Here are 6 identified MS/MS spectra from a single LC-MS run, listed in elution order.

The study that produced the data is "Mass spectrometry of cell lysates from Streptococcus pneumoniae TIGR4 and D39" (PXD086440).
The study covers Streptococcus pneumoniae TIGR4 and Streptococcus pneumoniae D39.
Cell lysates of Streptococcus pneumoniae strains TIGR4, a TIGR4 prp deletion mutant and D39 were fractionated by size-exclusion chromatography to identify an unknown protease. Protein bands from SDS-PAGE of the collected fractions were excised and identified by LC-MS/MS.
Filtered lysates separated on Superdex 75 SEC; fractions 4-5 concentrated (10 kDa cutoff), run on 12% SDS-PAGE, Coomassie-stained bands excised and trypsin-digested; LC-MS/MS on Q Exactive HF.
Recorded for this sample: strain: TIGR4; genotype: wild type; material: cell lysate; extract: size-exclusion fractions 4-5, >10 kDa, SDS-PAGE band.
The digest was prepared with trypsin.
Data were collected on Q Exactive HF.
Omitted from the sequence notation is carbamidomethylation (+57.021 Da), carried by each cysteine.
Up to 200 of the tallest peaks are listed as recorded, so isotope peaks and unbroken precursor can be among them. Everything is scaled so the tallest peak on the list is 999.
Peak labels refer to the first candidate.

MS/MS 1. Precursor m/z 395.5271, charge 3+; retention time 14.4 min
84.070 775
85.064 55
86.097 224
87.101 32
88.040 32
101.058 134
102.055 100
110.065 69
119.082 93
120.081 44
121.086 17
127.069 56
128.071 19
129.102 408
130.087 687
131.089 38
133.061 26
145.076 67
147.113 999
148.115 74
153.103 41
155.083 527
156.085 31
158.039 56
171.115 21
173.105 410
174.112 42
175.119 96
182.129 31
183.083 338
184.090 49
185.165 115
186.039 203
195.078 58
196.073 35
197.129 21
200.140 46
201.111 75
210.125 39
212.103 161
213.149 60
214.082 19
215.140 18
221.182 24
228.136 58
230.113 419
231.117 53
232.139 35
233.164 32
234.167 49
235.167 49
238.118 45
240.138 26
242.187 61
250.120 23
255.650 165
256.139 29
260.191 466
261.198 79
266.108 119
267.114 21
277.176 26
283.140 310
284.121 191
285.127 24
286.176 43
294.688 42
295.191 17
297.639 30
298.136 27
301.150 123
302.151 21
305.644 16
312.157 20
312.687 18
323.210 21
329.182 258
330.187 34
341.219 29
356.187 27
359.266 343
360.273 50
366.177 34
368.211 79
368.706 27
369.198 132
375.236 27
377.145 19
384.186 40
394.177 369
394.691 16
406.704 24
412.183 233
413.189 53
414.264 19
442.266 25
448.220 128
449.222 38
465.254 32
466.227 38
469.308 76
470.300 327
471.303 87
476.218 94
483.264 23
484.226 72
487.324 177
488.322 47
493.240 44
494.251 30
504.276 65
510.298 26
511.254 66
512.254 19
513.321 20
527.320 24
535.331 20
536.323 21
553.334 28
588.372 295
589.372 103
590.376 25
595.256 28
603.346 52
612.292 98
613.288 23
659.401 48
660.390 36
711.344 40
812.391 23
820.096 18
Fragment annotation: y1+ = 175.119 | y2+ = 232.139 | y3+ = 369.198 | y4+ = 484.226 | y5+ = 612.292 | y6+ = 711.344 | y6++ = 356.187 | y7+ = 812.391 | y7++ = 406.704 | y5-NH3+ = 595.256 | y5-H2O++ = 297.639 | y5-NH3++ = 298.136 | a1+ = 88.040 | Imm-L/I = 86.097 | Imm-L/I 13C = 87.101
Interpretation: DGSLTVQDHGR
ID confidence: probable
Formula: C47H77N17O19 | Theoretical neutral mass: 1183.5582 Da | Matched intensity: 7% | Protein's organism: Streptococcus pneumoniae

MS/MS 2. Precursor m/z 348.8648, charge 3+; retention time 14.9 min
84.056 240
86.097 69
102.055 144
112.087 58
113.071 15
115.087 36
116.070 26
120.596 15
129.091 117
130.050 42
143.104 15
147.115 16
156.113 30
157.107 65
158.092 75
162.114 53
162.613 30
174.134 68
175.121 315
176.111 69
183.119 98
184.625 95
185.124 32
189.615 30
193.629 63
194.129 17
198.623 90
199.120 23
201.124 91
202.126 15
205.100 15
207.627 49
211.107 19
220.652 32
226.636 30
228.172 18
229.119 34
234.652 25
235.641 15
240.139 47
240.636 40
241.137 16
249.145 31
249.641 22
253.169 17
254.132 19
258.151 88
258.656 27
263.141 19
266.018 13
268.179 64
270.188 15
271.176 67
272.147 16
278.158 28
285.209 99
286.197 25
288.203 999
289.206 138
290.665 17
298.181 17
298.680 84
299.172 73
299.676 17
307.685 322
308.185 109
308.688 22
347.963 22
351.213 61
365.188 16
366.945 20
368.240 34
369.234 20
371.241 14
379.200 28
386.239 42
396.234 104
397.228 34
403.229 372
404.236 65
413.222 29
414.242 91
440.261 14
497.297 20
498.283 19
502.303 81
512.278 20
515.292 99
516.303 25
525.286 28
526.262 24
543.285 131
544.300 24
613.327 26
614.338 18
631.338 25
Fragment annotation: y1+ = 175.121 | y2+ = 288.203 | y3+ = 403.229 | y4+ = 502.303 | y5+ = 631.338 | y6+++ = 254.132 | b2+ = 285.209 | b2++ = 143.104 | b3+ = 414.242 | b3++ = 207.627 | b4+ = 543.285 | b4++ = 272.147 | b6++ = 379.200 | y1-H2O+ = 157.107 | y1-NH3+ = 158.092 | y2-NH3+ = 271.176 | y5-H2O+ = 613.327 | b2-NH3+ = 268.179 | b3-H2O+ = 396.234 | b3-H2O++ = 198.623 | b4-H2O+ = 525.286 | b4-NH3+ = 526.262 | b4-H2O++ = 263.141 | a4+ = 515.292 | EV-CO internal = 201.124 | EV-H2O internal = 211.107 | EV internal = 229.119 | Imm-L/I = 86.097 | Imm-E = 102.055 | Imm-R-NH3 = 112.087 | EV-CO internal 13C = 202.126 | y2+ 13C = 289.206 | y3+ 13C = 404.236
Interpretation: RKEEVDLR
ID confidence: secure
Formula: C43H77N15O15 | Theoretical neutral mass: 1043.5724 Da | Matched intensity: 57% | Protein's organism: Streptococcus pneumoniae

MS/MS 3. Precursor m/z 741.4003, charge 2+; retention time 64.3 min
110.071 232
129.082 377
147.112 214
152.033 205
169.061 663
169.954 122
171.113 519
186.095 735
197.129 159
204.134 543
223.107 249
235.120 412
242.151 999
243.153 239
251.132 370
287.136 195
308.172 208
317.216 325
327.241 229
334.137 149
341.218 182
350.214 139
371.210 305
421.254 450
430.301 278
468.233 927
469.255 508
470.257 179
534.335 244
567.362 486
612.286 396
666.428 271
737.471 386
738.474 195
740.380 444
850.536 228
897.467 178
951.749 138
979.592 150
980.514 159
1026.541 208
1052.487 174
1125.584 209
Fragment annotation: y1+ = 147.112 | y2+ = 204.134 | y3+ = 317.216 | y4+ = 430.301 | y5+ = 567.362 | y6+ = 666.428 | y7+ = 737.471 | y8+ = 850.536 | y9+ = 979.592 | b3+ = 287.136 | b10+ = 1052.487 | b2-NH3+ = 169.061 | AVH internal = 308.172 | IAVH internal = 421.254 | Imm-H = 110.071 | y7+ 13C = 738.474
Interpretation: GQTDTEIAVHLIGK
ID confidence: secure
Formula: C64H108N18O22 | Theoretical neutral mass: 1480.7886 Da | Matched intensity: 36% | Protein's organism: Streptococcus pneumoniae

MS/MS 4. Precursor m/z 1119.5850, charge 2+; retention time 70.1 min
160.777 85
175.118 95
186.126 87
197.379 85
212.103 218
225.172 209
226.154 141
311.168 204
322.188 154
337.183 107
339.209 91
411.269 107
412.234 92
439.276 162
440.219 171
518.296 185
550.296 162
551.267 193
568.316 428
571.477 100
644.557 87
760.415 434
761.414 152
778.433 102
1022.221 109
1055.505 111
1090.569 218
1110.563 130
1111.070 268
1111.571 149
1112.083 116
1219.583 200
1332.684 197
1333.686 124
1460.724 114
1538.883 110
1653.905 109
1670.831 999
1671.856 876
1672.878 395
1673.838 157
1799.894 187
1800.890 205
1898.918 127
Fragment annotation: y1+ = 175.118 | y4+ = 518.296 | y6+ = 760.415 | y10+ = 1219.583 | y11+ = 1332.684 | y12+ = 1460.724 | y14+ = 1670.831 | y15+ = 1799.894 | b2+ = 226.154 | b5+ = 568.316 | b7+ = 778.433 | b3-H2O+ = 322.188 | b5-H2O+ = 550.296 | precursor-H2O++ = 1110.563 | precursor-NH3++ = 1111.070 | PN internal = 212.103 | PNV internal = 311.168 | y6+ 13C = 761.414 | precursor-NH3++ 13C = 1111.571 | y11+ 13C = 1333.686 | y15+ 13C = 1800.890
Interpretation: KPNVEPLQLENTDIELTER
ID confidence: secure
Formula: C96H160N26O35 | Theoretical neutral mass: 2237.1539 Da | Matched intensity: 55% | Protein's organism: Streptococcus pneumoniae

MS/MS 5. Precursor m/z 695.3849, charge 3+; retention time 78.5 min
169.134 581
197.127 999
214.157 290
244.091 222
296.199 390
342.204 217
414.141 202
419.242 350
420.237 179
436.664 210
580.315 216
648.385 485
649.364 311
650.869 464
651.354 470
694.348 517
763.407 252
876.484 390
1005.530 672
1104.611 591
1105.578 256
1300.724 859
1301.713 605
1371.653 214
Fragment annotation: y3+ = 419.242 | y5+ = 648.385 | y6+ = 763.407 | y7+ = 876.484 | y8+ = 1005.530 | y9+ = 1104.611 | y11+ = 1300.724 | y11++ = 650.869 | b5-H2O+ = 580.315 | a2+ = 214.157 | VP-CO internal = 169.134 | VP internal = 197.127 | EN internal = 244.091 | VPV internal = 296.199 | VEL internal = 342.204
Interpretation: QLENLSVPVVELDTKPFR
ID confidence: probable
Formula: C94H154N24O29 | Theoretical neutral mass: 2083.1314 Da | Matched intensity: 70% | Protein's organism: Streptococcus pneumoniae

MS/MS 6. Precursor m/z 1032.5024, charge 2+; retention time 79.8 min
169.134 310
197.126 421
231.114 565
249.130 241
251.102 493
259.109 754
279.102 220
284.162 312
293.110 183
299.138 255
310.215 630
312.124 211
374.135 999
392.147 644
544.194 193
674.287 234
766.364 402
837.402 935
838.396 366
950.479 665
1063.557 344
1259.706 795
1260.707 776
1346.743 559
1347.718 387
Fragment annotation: y6+ = 766.364 | y7+ = 837.402 | y8+ = 950.479 | y9+ = 1063.557 | y11+ = 1259.706 | y12+ = 1346.743 | b3+ = 392.147 | b2-H2O+ = 259.109 | b3-H2O+ = 374.135 | PV-CO internal = 169.134 | PV internal = 197.126 | YS internal = 251.102 | SPV internal = 284.162 | y11+ 13C = 1260.707
Interpretation: EFDYYSPVIIANNDYLK
ID confidence: probable
Formula: C97H138N20O30 | Theoretical neutral mass: 2062.9888 Da | Matched intensity: 71% | Protein's organism: Streptococcus pneumoniae